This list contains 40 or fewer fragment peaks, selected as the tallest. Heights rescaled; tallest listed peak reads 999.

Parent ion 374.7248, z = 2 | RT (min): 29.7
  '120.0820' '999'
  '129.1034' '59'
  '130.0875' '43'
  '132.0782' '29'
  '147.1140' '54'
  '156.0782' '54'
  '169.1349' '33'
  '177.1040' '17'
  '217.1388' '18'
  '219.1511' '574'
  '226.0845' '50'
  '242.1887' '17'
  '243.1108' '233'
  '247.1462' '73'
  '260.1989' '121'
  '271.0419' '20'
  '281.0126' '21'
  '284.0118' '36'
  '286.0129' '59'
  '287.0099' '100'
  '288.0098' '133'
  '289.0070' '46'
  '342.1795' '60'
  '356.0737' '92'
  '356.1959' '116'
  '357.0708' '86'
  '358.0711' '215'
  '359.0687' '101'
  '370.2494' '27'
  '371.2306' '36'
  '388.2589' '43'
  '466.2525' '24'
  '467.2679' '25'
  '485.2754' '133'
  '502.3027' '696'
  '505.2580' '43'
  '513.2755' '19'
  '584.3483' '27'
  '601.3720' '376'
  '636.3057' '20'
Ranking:
  FVNQLK - 0.99
Modifications: none
Chemical formula: C35H57N9O9
Error: +9.5 ppm
Protein: MICOS complex subunit MIC60 (IMMT, Q16891)
Residues: 709-714
Species: Homo sapiens
Neutral mass: 747.435 Da
Stretches of unproven order: none
Marked peaks: 120.0820 -> imm. F, 129.1034 -> y1-H2O, 130.0875 -> y1-NH3, 147.1140 -> y1, 219.1511 -> a2, 242.1887 -> y2-H2O, 243.1108 -> int(NQ), 247.1462 -> b2, 260.1989 -> y2, 342.1795 -> int(VNQ), 356.1959 -> int(NQL), 370.2494 -> y3-H2O, 371.2306 -> y3-NH3, 388.2589 -> y3, 485.2754 -> y4-NH3, 502.3027 -> y4, 584.3483 -> y5-NH3, 601.3720 -> y5

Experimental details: The sample originates from Homo sapiens. For digestion, trypsin was used. Which fragmentation method? HCD.